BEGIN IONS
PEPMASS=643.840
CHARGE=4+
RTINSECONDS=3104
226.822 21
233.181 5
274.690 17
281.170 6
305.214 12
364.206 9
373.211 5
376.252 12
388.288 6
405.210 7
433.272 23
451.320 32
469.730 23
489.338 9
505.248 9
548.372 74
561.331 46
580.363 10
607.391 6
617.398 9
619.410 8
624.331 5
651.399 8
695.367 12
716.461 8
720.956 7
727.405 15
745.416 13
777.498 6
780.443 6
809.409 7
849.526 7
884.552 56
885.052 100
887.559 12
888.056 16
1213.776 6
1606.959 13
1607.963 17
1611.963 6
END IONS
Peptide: [+304.2071]-QQPSISDSTPSYQETAPK[+304.2071] (prob. 0.90)
Modified residues: a TMTpro tag on the N-terminus and a TMTpro tag on K18
Calculated mass: 2571.3314 Da
Explained intensity: 36%
Bonds covered: 6 of 17
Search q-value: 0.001
Measured neutral mass: 2571.331 Da
Stretches of unproven order: P3-S4, I5-T15
Ions assigned: {"274.690": "y2++", "305.214": "cleaved tag", "433.272": "b1", "451.320": "y1", "548.372": "y2", "561.331": "b2", "619.410": "y3", "727.405": "b4-H2O", "745.416": "b4"}

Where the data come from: The sample under study is from Bdellovibrio bacteriovorus HD100. Recorded for this sample: strain: HD100 and K-12 MG1655; material: cell pellet; genotype: wild type; medium: Ca/HEPES buffer. The protease used was trypsin. Spectrometer: Orbitrap Fusion Lumos.